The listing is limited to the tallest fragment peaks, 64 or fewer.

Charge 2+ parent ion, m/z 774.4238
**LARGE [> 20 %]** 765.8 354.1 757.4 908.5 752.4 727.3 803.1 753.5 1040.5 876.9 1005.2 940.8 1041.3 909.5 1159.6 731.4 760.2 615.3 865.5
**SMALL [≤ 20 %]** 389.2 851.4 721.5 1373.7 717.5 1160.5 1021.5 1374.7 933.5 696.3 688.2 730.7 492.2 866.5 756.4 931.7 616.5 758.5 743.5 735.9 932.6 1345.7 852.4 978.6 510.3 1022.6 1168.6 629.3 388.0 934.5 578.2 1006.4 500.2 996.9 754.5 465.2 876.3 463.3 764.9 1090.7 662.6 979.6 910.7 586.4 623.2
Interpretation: SGFAFIGPRPETIR (prob. 99%)
Modifications: none; Molecular formula: C71H110N20O19; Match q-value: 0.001; From protein: Biotin carboxylase (BAE27_11830, A0A1E7YWQ9); Residues: 98-111; Organism: Acidithiobacillus caldus; Order taken from the database: S1-F5, G7-R9, P10-E11, T12-I13
Interpreted peaks:
- 389.2: y3
- 463.3: y8^2+
- 492.2: b5-H2O
- 500.2: y4-H2O
- 510.3: b5
- 615.3: y5
- 616.5: y5 iso1
- 623.2: b6
- 765.8: precursor-H2O^2+
- 851.4: y7-NH3
- 852.4: y7-NH3 iso1
- 908.5: y8-NH3
- 909.5: y8-NH3 iso1
- 933.5: b9
- 934.5: b9 iso1
- 1021.5: y9-NH3
- 1022.6: y9-NH3 iso1
- 1159.6: b11
- 1160.5: b11 iso1
- 1168.6: y10-NH3
- 1345.7: a13
- 1373.7: b13
- 1374.7: b13 iso1

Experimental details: Derived from Acidithiobacillus caldus. Sample details: strain: DSM 8584; genome: GCF_000175575.2; setting: axenic continuous culture, 38 °C; medium: Mackintosh basal salt medium with 5 mM potassium tetrathionate, pH 2.0. Digested with trypsin. Peptides were fragmented with CID and the spectra were recorded on LTQ Orbitrap Elite. Fragment m/z values are accurate only to about 0.5.